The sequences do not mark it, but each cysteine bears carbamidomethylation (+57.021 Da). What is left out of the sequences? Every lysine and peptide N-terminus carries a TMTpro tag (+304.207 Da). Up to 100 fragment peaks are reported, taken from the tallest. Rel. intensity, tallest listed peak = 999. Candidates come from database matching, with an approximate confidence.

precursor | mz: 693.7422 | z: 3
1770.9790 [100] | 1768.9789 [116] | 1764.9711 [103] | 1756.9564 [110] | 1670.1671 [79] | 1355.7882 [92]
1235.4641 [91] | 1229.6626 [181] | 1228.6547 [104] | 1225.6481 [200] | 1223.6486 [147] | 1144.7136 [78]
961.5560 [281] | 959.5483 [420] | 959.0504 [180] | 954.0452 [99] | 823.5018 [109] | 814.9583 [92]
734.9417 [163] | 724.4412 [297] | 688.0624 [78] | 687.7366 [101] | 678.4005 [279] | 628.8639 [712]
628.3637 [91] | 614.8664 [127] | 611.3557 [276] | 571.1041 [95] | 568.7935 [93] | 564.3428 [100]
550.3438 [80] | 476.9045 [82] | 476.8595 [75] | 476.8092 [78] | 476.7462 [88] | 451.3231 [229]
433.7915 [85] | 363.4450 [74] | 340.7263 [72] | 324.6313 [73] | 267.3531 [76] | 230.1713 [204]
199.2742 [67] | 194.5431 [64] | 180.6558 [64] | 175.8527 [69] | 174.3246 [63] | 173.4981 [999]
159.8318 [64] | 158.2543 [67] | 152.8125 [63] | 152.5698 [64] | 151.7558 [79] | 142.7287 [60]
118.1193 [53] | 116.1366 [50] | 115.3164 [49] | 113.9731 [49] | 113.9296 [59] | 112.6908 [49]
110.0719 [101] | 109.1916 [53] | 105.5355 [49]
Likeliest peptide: KENFEVLCK [secure]
Share of listed intensity explained: 29%
Bonds covered: 5 of 8
What each peak is: 451.3231 = y_1 | 611.3557 = y_2 | 724.4412 = y_3 | 823.5018 = y_4 | 564.3428 = b_4++ | 628.8639 = b_5++ | 1355.7882 = b_6 | 678.4005 = b_6++ | 734.9417 = b_7++ | 814.9583 = b_8++ | 687.7366 = precursor-H2O+++

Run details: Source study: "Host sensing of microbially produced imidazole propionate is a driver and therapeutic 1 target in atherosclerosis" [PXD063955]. Sampled organism(s): Mus musculus. Proteolysis: trypsin. Setup: Orbitrap Fusion, HCD.